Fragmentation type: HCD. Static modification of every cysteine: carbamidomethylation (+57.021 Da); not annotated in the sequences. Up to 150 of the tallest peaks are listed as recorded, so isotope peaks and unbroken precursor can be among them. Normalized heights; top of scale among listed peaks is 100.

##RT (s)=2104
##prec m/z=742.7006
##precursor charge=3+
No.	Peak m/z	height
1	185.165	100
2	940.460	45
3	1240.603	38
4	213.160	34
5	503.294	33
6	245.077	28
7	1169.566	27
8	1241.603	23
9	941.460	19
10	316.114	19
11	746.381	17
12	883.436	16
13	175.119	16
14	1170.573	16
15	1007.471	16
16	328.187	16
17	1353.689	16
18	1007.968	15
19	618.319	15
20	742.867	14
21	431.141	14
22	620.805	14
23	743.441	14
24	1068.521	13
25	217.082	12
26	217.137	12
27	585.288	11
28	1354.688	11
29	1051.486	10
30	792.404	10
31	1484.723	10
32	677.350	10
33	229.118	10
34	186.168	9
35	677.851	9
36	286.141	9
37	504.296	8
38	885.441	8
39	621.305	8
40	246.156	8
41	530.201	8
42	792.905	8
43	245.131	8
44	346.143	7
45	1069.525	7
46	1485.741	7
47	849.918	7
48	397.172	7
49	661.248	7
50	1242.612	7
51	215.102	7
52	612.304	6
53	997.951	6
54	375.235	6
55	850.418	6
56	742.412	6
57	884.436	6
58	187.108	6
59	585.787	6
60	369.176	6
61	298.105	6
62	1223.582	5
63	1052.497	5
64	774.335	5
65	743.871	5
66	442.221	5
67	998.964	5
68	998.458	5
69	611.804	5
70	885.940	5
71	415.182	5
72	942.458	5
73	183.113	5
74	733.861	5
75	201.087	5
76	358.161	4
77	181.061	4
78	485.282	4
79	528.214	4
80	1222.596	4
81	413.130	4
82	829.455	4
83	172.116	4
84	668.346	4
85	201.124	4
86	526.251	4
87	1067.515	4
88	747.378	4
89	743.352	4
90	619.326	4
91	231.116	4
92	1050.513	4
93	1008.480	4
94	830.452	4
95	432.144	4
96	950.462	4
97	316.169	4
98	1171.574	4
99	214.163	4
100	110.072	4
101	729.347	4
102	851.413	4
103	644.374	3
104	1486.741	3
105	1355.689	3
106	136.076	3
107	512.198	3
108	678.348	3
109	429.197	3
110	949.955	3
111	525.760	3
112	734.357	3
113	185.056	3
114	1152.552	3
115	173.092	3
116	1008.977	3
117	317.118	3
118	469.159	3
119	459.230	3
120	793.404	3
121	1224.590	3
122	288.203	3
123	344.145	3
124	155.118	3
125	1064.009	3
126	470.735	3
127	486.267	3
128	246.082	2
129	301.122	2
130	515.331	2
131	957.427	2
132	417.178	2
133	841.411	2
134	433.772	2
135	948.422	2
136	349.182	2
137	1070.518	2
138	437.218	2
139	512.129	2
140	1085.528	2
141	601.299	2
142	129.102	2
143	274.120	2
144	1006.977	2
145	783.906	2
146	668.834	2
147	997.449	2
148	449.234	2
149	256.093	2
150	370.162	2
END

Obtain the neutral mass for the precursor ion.
First m/z − 1.00728, then × 3: 2225.080 Da.

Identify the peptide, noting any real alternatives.
VLDEADVMIATQGHQDQSIR (99%)

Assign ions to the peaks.
175.12 y1
288.20 y2
375.24 y3
503.29 y4
618.32 y5
746.38 y6
883.44 y7
442.22 y7 2+
940.46 y8
470.74 y8 2+
1068.52 y9
1169.57 y10
585.29 y10 2+
1240.60 y11
620.81 y11 2+
1353.69 y12
677.35 y12 2+
1484.72 y13
792.40 y14 2+
849.92 y15 2+
885.44 y16 2+
949.96 y17 2+
1007.47 y18 2+
1064.01 y19 2+
213.16 b2
328.19 b3
485.28 y4-H2O
486.27 y4-NH3
601.30 y5-NH3
729.35 y6-NH3
1050.51 y9-H2O
1051.49 y9-NH3
525.76 y9-H2O 2+
526.25 y9-NH3 2+
1152.55 y10-NH3
1222.60 y11-H2O
1223.58 y11-NH3
611.80 y11-H2O 2+
668.35 y12-H2O 2+
668.83 y12-NH3 2+
733.86 y13-H2O 2+
841.41 y15-NH3 2+
185.17 a2
173.09 internal AT
183.11 internal SI-H2O
187.11 internal DV-CO
201.09 internal EA
201.12 internal SI
215.10 internal DV
217.08 internal DE-CO
217.14 internal MI-CO
229.12 internal LD
231.12 internal VM
245.08 internal DE
245.13 internal MI
286.14 internal ADV
298.11 internal DEA-H2O
316.11 internal DEA
316.17 internal MIA
346.14 internal DVM
358.16 internal LDE
415.18 internal EADV
417.18 internal ADVM
429.20 internal LDEA
431.14 internal DEAD
459.23 internal DVMI
110.07 imm H
186.17 a2 iso1
214.16 b2 iso1
246.08 internal DE iso1
317.12 internal DEA iso1
432.14 internal DEAD iso1
504.30 y4 iso1
585.79 y10 2+ iso1
612.30 y11-H2O 2+ iso1
619.33 y5 iso1
621.31 y11 2+ iso1
677.85 y12 2+ iso1
678.35 y12 2+ iso2
734.36 y13-H2O 2+ iso1
747.38 y6 iso1
792.91 y14 2+ iso1
793.40 y14 2+ iso2
850.42 y15 2+ iso1
884.44 y7 iso1
885.94 y16 2+ iso1
941.46 y8 iso1
942.46 y8 iso2
950.46 y17 2+ iso1
1007.97 y18 2+ iso1
1052.50 y9-NH3 iso1
1069.53 y9 iso1
1170.57 y10 iso1
1171.57 y10 iso2
1224.59 y11-NH3 iso1
1241.60 y11 iso1
1242.61 y11 iso2
1354.69 y12 iso1
1355.69 y12 iso2

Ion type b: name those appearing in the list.
b2 and b3.

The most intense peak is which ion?
The ion observed at m/z 185.165 is a2. It represents the first 2 residues (VL), charge 1+, minus CO.

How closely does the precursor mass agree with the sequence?
The calculated value is m/z 742.6988, and the resulting error is +2.4 ppm.

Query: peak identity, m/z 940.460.
m/z 940.460 is identified as y8, representing the last 8 residues (GHQDQSIR), charge 1+.